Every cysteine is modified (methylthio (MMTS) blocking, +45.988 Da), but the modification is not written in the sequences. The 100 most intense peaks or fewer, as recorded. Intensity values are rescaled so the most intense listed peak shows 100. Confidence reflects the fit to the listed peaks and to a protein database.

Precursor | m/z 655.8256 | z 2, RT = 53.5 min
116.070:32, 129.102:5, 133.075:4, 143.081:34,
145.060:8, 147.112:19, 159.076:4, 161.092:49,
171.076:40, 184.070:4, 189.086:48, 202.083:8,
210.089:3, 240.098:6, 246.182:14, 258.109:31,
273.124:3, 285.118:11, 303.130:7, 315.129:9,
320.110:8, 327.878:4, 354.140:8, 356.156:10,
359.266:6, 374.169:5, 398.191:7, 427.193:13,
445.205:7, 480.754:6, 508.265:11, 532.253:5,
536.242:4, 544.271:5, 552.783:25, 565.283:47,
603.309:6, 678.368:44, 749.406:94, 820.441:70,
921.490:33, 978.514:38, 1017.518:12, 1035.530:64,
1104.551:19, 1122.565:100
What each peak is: 147.112 = y_1 +K, 246.182 = y_2 +V, 359.266 = y_3 +L, 508.265 = y_4 +C, 565.283 = y_5 +G, 678.368 = y_6 +L, 749.406 = y_7 +A, 820.441 = y_8 +A, 921.490 = y_9 +T, 978.514 = y_10 +G, 1035.530 = y_11 +G, 1122.565 = y_12 +S, 189.086 = b_2 +ST, 129.102 = y_1-H2O, 480.754 = y_10-H2O²⁺, 1017.518 = y_11-H2O, 1104.551 = y_12-H2O, 552.783 = y_12-H2O²⁺, 603.309 = y_13-H2O²⁺, 171.076 = b_2-H2O, 258.109 = b_3-H2O, 315.129 = b_4-H2O, 161.092 = a_2, 143.081 = internal AA, 145.060 = internal SG, 159.076 = internal GT, 184.070 = internal SGG-H2O, 202.083 = internal SGG, 303.130 = internal TSGG, 320.110 = internal LGC
Peptide call: STSGGTAALGCLVK
Assignment confidence: 0.99
Mods: only the fixed ones | Calculated mass: 1309.6370 Da | Precursor error: -0.3 ppm | Cleavages seen: 12 of 13 | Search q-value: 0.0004 | Precursor neutral mass: 1309.637 Da

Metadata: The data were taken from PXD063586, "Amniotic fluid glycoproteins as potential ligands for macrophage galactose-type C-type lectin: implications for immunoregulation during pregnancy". The sample derives from Homo sapiens. The study tests whether human amniotic fluid glycoproteins bind the macrophage galactose-type C-type lectin (MGL, CLEC10A), a possible immunoregulatory route during pregnancy. Amniotic fluid proteins were isolated by MGL pull-down and by the GalNAc-binding lectins WFL and VVL, and identified by LC-MS/MS. MGL-isolated proteins were also separated by gel into fractions. The sample: material: amniotic fluid. The proteins underwent trypsin digestion. Mass spectrometer: Orbitrap Exploris 480.